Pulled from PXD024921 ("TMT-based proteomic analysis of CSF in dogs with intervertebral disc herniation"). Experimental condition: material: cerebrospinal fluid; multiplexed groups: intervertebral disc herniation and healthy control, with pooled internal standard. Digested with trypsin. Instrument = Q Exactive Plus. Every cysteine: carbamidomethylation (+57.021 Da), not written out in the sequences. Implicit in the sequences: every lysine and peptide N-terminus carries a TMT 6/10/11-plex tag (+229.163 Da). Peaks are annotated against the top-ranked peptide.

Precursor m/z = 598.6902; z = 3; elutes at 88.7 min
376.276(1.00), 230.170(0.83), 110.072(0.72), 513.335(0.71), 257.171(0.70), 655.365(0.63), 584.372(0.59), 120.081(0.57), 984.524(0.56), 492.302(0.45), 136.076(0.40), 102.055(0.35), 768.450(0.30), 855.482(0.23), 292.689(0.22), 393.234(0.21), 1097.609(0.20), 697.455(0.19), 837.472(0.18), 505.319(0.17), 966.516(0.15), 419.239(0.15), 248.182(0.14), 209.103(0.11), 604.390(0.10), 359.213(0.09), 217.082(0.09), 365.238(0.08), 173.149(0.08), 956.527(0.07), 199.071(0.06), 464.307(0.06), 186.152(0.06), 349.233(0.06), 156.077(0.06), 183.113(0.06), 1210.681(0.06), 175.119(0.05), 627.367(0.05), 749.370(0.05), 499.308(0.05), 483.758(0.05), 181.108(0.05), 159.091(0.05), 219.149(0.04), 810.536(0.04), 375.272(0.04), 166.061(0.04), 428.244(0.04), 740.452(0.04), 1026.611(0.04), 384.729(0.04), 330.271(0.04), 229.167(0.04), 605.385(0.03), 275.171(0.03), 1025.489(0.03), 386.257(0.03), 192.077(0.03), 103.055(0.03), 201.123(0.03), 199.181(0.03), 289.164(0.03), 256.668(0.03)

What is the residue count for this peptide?
11 residues in total.

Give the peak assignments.
376.276,y1
513.335,y2
257.171,y2²⁺
584.372,y3
292.689,y3²⁺
697.455,y4
349.233,y4²⁺
810.536,y5
1026.611,y7
393.234,b1
492.302,b2
655.365,b3
768.450,b4
855.482,b5
984.524,b6
1097.609,b7
1210.681,b8
837.472,b5-H2O
966.516,b6-H2O
365.238,a1
464.307,a2
627.367,a3
740.452,a4
956.527,a6
181.108,int(AH-CO)
183.113,int(IS-H2O)
199.071,int(SE-H2O)
201.123,int(IS)
209.103,int(AH)
217.082,int(SE)
102.055,Imm-E
110.072,Imm-H
136.076,Imm-Y
230.170,cleaved tag

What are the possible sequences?
YVYISELLAHK, probability 0.99

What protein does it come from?
Paraoxonase (PON1, A0A8C0NUH5), residues 234 to 244.

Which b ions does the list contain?
b1, b2, b3, b4, b5, b6, b7 and b8.

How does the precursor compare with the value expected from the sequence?
Against the calculated m/z of 598.6904, the error is -0.3 ppm.

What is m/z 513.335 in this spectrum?
m/z 513.335 is identified as y2, representing the last 2 residues (HK), charge 1+.